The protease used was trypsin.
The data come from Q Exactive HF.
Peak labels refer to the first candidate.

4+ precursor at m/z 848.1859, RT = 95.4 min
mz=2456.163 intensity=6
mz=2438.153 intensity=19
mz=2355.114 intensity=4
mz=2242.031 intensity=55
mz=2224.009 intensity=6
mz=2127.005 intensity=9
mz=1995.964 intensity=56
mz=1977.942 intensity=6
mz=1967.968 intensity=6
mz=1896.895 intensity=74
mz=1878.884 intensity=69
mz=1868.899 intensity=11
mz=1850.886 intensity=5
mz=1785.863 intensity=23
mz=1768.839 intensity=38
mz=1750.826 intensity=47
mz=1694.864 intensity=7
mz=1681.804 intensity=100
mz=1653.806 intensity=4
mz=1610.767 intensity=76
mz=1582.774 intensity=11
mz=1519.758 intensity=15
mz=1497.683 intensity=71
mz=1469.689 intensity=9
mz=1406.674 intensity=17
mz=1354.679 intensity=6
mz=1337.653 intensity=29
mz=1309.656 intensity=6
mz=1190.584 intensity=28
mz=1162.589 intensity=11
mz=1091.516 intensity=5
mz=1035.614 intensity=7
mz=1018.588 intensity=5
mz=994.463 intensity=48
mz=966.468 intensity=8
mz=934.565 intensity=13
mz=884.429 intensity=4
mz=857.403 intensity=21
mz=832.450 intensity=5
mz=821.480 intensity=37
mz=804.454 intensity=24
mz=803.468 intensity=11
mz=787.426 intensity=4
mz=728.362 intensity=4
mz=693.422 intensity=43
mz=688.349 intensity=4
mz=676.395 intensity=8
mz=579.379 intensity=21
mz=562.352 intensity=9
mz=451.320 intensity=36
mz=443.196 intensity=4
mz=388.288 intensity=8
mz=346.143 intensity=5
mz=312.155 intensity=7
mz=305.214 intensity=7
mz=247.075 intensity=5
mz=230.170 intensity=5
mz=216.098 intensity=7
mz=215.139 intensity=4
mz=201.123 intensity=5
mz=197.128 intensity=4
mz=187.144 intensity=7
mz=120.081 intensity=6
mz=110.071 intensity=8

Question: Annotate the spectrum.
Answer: y1 +K[TMTpro] (451.320) | y2 +Q (579.379) | y3 +N (693.422) | y4 +Q (821.480) | y5 +I (934.565) | y6 +T (1035.614) | b3 +[TMTpro]-EMY (728.362) | b4 +E (857.403) | b5 +H (994.463) | b6 +P (1091.516) | b7 +V (1190.584) | b8 +F (1337.653) | b9 +C[Carbamidomethyl] (1497.683) | b10 +L (1610.767) | b11 +A (1681.804) | b12 +S (1768.839) | b13 +Q (1896.895) | b14 +V (1995.964) | b15 +M (2127.005) | b16 +D (2242.031) | b17 +L (2355.114) | b18 +T (2456.163) | y2-NH3 (562.352) | y3-NH3 (676.395) | y4-H2O (803.468) | y4-NH3 (804.454) | y6-NH3 (1018.588) | b12-H2O (1750.826) | b13-H2O (1878.884) | b14-H2O (1977.942) | b16-H2O (2224.009) | b18-H2O (2438.153) | a5 (966.468) | a7 (1162.589) | a8 (1309.656) | a9 (1469.689) | a10 (1582.774) | a11 (1653.806) | a13 (1868.899) | a14 (1967.968) | internal-LT-CO (187.144) | internal-PV (197.128) | internal-LT (215.139) | internal-SQ (216.098) | internal-MD (247.075) | internal-VMD (346.143) | internal-PVFC[Carbamidomethyl]LA (688.349) | imm H (110.071) | imm F (120.081) | tag ion (305.214)

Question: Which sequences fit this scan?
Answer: [TMTpro]-EMYEHPVFC[Carbamidomethyl]LASQVMDLTIQNQK[TMTpro] (very strong, 99%)

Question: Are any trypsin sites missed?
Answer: No site was missed.

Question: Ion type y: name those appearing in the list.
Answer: y1, y2, y3, y4, y5 and y6.